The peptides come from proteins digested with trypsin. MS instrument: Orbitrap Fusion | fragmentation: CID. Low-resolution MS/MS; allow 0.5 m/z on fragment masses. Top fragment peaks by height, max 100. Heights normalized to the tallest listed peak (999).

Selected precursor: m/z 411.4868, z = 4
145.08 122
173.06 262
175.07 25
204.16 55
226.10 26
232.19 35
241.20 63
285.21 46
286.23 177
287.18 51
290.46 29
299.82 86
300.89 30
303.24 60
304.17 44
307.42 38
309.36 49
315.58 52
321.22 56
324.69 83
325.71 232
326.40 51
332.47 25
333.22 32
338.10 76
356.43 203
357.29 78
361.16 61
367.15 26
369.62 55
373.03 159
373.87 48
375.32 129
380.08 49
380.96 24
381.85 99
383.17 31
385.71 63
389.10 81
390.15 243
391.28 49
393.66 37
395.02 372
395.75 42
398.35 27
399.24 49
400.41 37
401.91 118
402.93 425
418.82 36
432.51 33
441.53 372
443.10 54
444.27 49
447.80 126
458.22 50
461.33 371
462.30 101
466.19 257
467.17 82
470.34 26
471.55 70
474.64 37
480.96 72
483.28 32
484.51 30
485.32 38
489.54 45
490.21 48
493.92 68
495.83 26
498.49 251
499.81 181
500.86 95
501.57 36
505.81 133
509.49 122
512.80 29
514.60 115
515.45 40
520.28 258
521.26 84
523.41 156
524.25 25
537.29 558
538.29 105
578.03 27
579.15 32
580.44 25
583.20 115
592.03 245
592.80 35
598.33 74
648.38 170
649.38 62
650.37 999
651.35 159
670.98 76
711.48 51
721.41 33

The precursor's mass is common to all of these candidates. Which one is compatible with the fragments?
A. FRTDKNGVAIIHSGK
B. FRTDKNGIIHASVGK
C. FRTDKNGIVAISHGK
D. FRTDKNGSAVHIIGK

B, sequence FRTDKNGIIHASVGK. Matched b and y fragment ions: 12 for A, 26 for B, 15 for C and 18 for D.

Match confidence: 0.99
What each peak is:
y2: 204.16
b2-H2O or y3-NH3: 286.23
y6(2+): 299.82
y3: 303.24
b5(2+): 324.69
y7(2+): 356.43
b6(2+): 381.85
y4: 390.15
y4 13C: 391.28
b10(3+): 395.02
y9(2+): 441.53
y5: 461.33
y5 13C: 462.30
y10(2+): 498.49
b4: 520.28
b4 13C: 521.26
b9(2+): 523.41
b10(2+): 592.03
y6: 598.33
b5: 648.38
b5 13C: 649.38